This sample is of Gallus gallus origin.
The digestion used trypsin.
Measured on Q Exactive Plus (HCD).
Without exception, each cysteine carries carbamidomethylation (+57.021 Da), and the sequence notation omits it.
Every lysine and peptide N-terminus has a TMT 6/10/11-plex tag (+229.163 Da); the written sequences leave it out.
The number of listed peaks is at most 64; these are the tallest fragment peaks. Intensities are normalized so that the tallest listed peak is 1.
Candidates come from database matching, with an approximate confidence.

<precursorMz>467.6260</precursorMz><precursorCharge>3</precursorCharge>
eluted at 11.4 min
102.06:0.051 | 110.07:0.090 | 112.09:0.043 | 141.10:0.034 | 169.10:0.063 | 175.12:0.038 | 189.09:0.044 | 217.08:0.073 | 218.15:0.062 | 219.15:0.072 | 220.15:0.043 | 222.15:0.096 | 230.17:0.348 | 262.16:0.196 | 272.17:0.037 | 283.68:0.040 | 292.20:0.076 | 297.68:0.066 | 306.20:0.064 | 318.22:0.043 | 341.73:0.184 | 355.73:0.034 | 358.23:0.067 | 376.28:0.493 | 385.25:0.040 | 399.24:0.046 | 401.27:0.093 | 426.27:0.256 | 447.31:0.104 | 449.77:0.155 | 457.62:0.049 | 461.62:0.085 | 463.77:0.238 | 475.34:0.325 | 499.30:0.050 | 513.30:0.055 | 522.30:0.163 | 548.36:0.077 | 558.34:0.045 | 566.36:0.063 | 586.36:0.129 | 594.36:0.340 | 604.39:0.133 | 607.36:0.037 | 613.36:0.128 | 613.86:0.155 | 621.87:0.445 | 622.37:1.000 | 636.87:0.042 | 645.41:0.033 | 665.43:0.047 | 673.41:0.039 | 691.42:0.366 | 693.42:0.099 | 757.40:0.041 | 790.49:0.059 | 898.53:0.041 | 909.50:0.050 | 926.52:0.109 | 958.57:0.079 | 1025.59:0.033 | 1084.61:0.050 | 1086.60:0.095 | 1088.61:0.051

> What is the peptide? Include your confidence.
1. GRPAVSEVK [high]

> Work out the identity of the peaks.
102.06 -> Imm-E, 112.09 -> Imm-R-NH3, 141.10 -> internal-PA-CO, 169.10 -> internal-PA, 189.09 -> internal-SE-CO, 217.08 -> internal-SE, 222.15 -> b_2^2, 230.17 -> whole tag, 262.16 -> b_3-NH3^2, 297.68 -> b_4-NH3^2, 306.20 -> b_4^2, 355.73 -> b_5^2, 376.28 -> y_1, 399.24 -> b_6^2, 426.27 -> b_2-NH3, 461.62 -> precursor-H2O^3, 463.77 -> b_7^2, 475.34 -> y_2, 513.30 -> b_8^2, 594.36 -> b_4-NH3, 604.39 -> y_3, 673.41 -> y_4-H2O, 691.42 -> y_4, 693.42 -> b_5-NH3, 790.49 -> y_5, 898.53 -> a_7, 909.50 -> b_7-NH3, 926.52 -> b_7, 958.57 -> y_7, 1025.59 -> b_8

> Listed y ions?
y1, y2, y3, y4, y5 and y7.

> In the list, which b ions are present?
b2, b4, b5, b6, b7 and b8.